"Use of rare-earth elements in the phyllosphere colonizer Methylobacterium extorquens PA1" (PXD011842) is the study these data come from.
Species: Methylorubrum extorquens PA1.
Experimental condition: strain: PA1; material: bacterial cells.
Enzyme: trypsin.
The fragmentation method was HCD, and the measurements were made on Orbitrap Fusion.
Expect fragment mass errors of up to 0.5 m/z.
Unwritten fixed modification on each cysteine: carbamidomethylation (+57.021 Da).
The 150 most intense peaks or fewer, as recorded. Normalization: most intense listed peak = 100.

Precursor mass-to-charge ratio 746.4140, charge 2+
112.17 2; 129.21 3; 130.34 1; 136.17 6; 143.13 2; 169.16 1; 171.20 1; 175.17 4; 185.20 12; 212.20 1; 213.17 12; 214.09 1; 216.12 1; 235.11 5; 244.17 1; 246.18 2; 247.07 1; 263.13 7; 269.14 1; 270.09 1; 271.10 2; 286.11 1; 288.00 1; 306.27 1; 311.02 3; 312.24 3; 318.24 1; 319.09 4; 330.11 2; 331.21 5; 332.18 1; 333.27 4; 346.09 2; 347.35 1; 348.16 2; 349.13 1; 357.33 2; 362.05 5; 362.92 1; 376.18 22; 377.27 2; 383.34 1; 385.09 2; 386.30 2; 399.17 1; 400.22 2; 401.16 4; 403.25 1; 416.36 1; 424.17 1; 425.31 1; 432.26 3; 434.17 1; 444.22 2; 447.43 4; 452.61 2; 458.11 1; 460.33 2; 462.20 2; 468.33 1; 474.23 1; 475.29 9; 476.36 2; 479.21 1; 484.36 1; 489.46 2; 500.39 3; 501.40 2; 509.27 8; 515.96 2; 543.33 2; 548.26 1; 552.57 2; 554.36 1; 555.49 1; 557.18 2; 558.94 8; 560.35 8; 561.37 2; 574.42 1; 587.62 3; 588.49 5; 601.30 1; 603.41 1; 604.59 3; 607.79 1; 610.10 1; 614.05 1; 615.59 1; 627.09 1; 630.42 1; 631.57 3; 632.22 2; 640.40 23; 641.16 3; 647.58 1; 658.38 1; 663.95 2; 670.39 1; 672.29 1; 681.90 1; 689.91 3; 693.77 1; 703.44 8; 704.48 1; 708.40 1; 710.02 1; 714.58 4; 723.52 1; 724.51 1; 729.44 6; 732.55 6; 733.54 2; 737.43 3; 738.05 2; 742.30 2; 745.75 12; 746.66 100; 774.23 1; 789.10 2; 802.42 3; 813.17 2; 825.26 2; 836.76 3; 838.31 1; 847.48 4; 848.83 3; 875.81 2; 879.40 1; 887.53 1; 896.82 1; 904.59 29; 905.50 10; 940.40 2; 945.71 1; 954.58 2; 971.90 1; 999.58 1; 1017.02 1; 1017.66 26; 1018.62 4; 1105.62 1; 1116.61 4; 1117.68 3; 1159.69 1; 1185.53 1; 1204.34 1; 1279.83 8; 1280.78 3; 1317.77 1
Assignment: IVYVLGDGDKVSAR (99%)
Molecular formula: C66H110N18O21
Explained intensity: 45%
Backbone bonds with an ion: 12 of 13
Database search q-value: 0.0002
Precursor neutral mass: 1490.813 Da
Order not shown by the fragments: G8-D9
Fragment matches: 136.17 [imm(Y)], 175.17 [y1], 185.20 [a2], 213.17 [b2], 246.18 [y2], 333.27 [y3], 376.18 [b3], 377.27 [b3 iso1], 432.26 [y4], 447.43 [a4], 475.29 [b4], 476.36 [b4 iso1], 509.27 [y10²⁺], 558.94 [y11²⁺], 560.35 [y5], 561.37 [y5 iso1], 588.49 [b5], 631.57 [y12-H2O²⁺], 640.40 [y12²⁺], 658.38 [y6-NH3], 689.91 [y13²⁺], 732.55 [y7], 733.54 [y7 iso1], 737.43 [prec-H2O²⁺], 847.48 [y8], 887.53 [y9-NH3], 904.59 [y9], 905.50 [y9 iso1], 999.58 [y10-H2O], 1017.66 [y10], 1018.62 [y10 iso1], 1116.61 [y11], 1117.68 [y11 iso1], 1159.69 [b11], 1279.83 [y12], 1280.78 [y12 iso1], 1317.77 [b13]